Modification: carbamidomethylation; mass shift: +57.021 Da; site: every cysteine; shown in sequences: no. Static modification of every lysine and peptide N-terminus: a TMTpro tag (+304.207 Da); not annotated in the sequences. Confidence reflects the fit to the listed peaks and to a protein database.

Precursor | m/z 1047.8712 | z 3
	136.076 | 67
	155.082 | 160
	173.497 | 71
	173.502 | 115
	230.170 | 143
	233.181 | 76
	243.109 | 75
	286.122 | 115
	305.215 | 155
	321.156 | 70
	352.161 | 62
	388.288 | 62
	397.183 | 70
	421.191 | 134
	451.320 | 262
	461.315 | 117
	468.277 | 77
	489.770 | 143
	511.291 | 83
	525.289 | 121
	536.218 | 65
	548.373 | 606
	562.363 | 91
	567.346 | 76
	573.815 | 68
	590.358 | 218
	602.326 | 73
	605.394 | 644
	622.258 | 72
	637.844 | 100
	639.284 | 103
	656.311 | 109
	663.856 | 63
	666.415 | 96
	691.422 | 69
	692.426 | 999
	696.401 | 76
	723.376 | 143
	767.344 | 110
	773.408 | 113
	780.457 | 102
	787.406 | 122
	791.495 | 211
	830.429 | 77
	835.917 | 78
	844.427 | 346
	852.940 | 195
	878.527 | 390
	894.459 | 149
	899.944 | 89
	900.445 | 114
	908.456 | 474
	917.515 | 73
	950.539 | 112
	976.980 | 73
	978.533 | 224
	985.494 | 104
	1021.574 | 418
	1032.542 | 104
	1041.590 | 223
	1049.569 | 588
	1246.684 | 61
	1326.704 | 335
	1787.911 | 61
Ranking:
- REPGYAAPGAGNQNQPGMYSVSGPK	99%
Mods: only the fixed ones
Monoisotopic mass: 3140.5959 Da
Share of listed intensity explained: 77%
Cleavages seen: 19 of 24
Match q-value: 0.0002
Source protein: Lipoma-preferred partner homolog (Lpp, Q5XI07)
Protein positions: 325-349
Stretches of unproven order: P3-A6, G11-N12, P16-G17
Explained peaks: y4 = 692.426; y3 = 605.394; y2 = 548.373; b7 = 1049.569; b15++ = 908.456; a7 = 1021.574; y6 = 878.527; b14++ = 844.427; y10 = 1326.704; y1 = 451.320; b6 = 978.533; y7 = 1041.590; b2 = 590.358; y5 = 791.495; int(PG) = 155.082; intact tag = 305.215; b6++ = 489.770; b12++ = 723.376; b13++ = 787.406; b7++ = 525.289; b1 = 461.315; int(PGM) = 286.122; b15-NH3++ M+1 = 900.445; a6 = 950.539; b7-NH3 = 1032.542; b17++ = 985.494; b10++ = 637.844; a2 = 562.363; b15-NH3++ = 899.944; b14-NH3++ = 835.917; int(NQ) = 243.109; b9++ = 602.326; b17-NH3++ = 976.980; int(NQPG) = 397.183; b8++ = 573.815; imm. Y = 136.076; int(PGMYS) = 536.218; y10++ = 663.856

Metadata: Sample origin: Rattus norvegicus. Sample conditions: material: whole brain. Protease for the digest: trypsin. Instrument: Orbitrap Fusion; fragmentation: HCD.